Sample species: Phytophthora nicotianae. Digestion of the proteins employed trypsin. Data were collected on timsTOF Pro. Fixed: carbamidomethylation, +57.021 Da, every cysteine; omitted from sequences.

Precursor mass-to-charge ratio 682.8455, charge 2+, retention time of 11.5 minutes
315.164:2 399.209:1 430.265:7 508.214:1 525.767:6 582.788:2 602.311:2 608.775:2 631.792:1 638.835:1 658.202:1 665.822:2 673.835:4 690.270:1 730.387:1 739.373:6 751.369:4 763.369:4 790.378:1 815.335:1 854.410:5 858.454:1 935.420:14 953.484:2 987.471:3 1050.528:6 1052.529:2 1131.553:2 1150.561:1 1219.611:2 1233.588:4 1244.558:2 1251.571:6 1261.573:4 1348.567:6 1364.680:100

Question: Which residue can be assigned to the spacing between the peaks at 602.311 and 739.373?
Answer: The peaks are 137.062 apart, matching histidine (H) with residue mass 137.059.

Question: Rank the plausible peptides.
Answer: LSNPVDHGDPVSK, 0.99

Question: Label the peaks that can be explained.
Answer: 315.16 is b3 | 430.27 is y4 | 525.77 is y10^2+ | 582.79 is y11^2+ | 602.31 is y6 | 673.84 is precursor-H2O^2+ | 739.37 is y7 | 763.37 is b7 | 854.41 is y8 | 935.42 is b9 | 953.48 is y9 | 1050.53 is y10 | 1131.55 is b11 | 1233.59 is y12-H2O | 1364.68 is precursor

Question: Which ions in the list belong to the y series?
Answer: y4, y6, y7, y8, y9, y10 and y11.

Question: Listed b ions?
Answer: b3, b7, b9 and b11.